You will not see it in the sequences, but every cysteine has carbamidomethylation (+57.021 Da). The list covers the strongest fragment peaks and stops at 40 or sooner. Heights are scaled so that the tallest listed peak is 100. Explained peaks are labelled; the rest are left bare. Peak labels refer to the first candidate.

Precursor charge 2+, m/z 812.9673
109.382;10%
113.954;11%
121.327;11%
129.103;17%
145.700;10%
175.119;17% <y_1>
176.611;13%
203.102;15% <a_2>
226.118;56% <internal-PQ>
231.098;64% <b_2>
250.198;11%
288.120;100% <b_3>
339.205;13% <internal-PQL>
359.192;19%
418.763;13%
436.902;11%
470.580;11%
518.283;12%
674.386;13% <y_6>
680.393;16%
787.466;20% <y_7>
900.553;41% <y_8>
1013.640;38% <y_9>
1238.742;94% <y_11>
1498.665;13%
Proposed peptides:
1. TEGVPQLLIVLTADR (near certain, 99%)
Bond coverage: 8 of 14
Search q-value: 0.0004
From protein: Collagen alpha-3(VI) chain (COL6A3, P12111)
Residues: 1129-1143
Measured neutral mass: 1623.920 Da
Termini: one end was not made by the enzyme
Order taken from the database: T1-E2, P5-Q6, V10-D14

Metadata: The sample was taken from Homo sapiens. Sample conditions: material: brain tumor tissue; clinical group: meningioma. Peptides were produced with trypsin as the protease. Spectra from Q Exactive, fragmentation method HCD.